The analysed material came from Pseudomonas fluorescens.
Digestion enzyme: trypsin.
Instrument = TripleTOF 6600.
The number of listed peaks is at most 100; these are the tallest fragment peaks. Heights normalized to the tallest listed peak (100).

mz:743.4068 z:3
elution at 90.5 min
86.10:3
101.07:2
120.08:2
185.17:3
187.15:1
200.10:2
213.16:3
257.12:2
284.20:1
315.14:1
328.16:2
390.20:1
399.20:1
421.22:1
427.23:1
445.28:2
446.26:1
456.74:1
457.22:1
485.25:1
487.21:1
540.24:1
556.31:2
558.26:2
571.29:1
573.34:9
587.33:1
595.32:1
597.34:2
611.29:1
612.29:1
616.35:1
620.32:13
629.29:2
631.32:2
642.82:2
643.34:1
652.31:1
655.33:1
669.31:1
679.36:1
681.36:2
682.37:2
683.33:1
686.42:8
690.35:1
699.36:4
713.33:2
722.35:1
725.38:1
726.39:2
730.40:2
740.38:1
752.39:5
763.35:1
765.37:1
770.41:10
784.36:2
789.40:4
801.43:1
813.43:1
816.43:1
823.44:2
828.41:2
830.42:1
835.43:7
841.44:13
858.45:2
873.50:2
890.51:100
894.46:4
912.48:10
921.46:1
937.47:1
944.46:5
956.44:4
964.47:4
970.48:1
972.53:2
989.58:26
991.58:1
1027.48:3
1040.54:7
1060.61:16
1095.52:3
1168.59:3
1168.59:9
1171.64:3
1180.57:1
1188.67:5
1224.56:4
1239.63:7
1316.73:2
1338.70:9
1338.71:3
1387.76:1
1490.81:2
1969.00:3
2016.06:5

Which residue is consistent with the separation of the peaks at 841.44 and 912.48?
The residue mass of alanine (A) is 71.04, which matches the gap of 71.04.

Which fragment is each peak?
* 445.28 = y4
* 573.34 = y5 +Q
* 686.42 = y6 +I
* 890.51 = y8 +FG
* 989.58 = y9 +V
* 1060.61 = y10 +A
* 1188.67 = y11 +Q
* 1316.73 = y12 +Q
* 1387.76 = y13 +A
* 2016.06 = y20
* 213.16 = b2 +VL
* 284.20 = b3 +A
* 699.36 = b7
* 770.41 = b8 +A
* 841.44 = b9 +A
* 912.48 = b10 +A
* 1040.54 = b11 +Q
* 1168.59 = b12 +Q
* 1239.63 = b13 +A
* 1338.70 = b14 +V
* 1969.00 = b20
* 556.31 = y5-NH3
* 873.50 = y8-NH3
* 1171.64 = y11-NH3
* 681.36 = b7-H2O
* 752.39 = b8-H2O
* 823.44 = b9-H2O
* 894.46 = b10-H2O
* 185.17 = a2
* 200.10 = int. QA
* 257.12 = int. QQ
* 328.16 = int. AQQ
* 427.23 = int. QQAV
* 86.10 = Imm-L/I
* 101.07 = Imm-Q
* 120.08 = Imm-F

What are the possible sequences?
{"VLATADQAAAQQAVFGIQNALK": "99%"}

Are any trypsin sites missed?
No missed cleavages.

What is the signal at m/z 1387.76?
Peak m/z 1387.76 -> y13: the last 13 residues (AQQAVFGIQNALK), charge 1+.